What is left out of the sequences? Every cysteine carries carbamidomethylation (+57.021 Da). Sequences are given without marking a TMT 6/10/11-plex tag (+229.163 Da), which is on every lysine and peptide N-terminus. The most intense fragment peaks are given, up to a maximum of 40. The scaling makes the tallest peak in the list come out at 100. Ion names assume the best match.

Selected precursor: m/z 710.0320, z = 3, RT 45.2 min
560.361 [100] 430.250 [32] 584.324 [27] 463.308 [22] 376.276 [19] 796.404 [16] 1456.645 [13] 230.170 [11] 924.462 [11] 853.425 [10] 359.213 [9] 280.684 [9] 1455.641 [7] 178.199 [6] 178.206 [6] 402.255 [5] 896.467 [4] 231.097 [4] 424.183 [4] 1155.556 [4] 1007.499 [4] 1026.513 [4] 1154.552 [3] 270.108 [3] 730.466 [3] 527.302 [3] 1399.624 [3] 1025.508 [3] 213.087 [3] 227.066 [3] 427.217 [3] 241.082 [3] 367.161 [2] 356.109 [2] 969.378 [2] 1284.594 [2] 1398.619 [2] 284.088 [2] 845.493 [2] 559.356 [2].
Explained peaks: 376.276 -> y1 +K, 463.308 -> y2 +S, 560.361 -> y3 +P, 280.684 -> y3(2+), 730.466 -> y5 +GI, 845.493 -> y6 +D, 359.213 -> b1 +E, 430.250 -> b2 +A, 527.302 -> b3 +P, 584.324 -> b4 +G, 796.404 -> b6 +PN(+0.98), 853.425 -> b7 +G, 924.462 -> b8 +A, 1025.508 -> b9 +T, 1154.552 -> b10 +E, 1398.619 -> b12 +ED, 1455.641 -> b13 +G, 1007.499 -> b9-H2O, 402.255 -> a2, 896.467 -> a8, 213.087 -> int. PN(+0.98), 231.097 -> int. TE, 270.108 -> int. GPN(+0.98), 367.161 -> int. PGPN(+0.98), 424.183 -> int. PGPN(+0.98)G, 230.170 -> whole tag, 1026.513 -> b9 M+1, 1155.556 -> b10 M+1, 1399.624 -> b12 M+1
Interpretation: EAPGPN(+0.98)GATEEDGIPSK
Posterior probability: 98%
Molecular formula: C85[13C]8H148N20[15N]2O34
Precursor error: +0.2 ppm
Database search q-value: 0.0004
Protein match: Choline-phosphate cytidylyltransferase A (Pcyt1a, P49586)
Protein's organism: Mus musculus
Residues the ladder does not order: P5-N6

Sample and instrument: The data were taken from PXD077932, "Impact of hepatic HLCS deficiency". Sampled organism(s): Mus musculus. Experimental condition: run type: fraction series; material: liver; genotype: Hlcs floxed; time: 24 h fasted; tmt mix: eGFP-injected control and iCre-injected Hlcs liver knockout; fraction: 7. Digest: trypsin. Peptides were fragmented with HCD and the spectra were recorded on Orbitrap Fusion Lumos.